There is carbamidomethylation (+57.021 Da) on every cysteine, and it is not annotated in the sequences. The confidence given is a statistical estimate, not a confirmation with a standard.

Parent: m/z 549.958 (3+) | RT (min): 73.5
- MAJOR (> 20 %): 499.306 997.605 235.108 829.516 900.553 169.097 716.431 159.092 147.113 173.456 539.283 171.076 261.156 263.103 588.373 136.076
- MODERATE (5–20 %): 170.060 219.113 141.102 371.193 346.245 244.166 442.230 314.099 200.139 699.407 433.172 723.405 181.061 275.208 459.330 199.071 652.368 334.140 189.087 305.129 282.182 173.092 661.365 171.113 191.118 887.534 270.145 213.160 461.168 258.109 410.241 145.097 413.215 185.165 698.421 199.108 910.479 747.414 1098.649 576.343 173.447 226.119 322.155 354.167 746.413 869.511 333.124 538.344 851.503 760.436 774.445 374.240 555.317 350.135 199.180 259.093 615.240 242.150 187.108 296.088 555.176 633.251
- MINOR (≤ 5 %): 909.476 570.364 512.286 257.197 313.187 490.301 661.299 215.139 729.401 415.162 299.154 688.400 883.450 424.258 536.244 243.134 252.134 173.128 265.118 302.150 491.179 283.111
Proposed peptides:
1) ESDFATPAIQEIAKK | high
Modifications: none
Chemical formula: C73H118N18O25
Cleavages seen: 10 of 14
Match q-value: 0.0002
Species: Fusobacterium nucleatum
Observed mass: 1646.852 Da
Marked peaks:
147.113 y(1)
275.208 y(2)
346.245 y(3)
459.330 y(4)
588.373 y(5)
716.431 y(6)
829.516 y(7)
900.553 y(8)
997.605 y(9)
499.306 y(9)++
1098.649 y(10)
257.197 y(2)-H2O
570.364 y(5)-H2O
698.421 y(6)-H2O
699.407 y(6)-NH3
490.301 y(9)-H2O++
576.343 y(11)-H2O++
199.071 b(2)-H2O
314.099 b(3)-H2O
461.168 b(4)-H2O
633.251 b(6)-H2O
189.087 a(2)
252.134 int. ATP-H2O
270.145 int. ATP
282.182 int. PAI
313.187 int. AIQ
334.140 int. DFA
350.135 int. SDF
371.193 int. IQE
410.241 int. PAIQ
442.230 int. AIQE
539.283 int. PAIQE
652.368 int. PAIQEI

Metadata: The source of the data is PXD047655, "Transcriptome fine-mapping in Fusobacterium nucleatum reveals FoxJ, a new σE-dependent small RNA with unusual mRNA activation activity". The sample comes from Fusobacterium nucleatum subsp. nucleatum ATCC 23726. Sample conditions: strain: ATCC 23726; material: cells; genome: NZ_CP028109.1. Enzymatic digestion was performed using trypsin. Note that the data were acquired on Orbitrap Fusion with HCD fragmentation.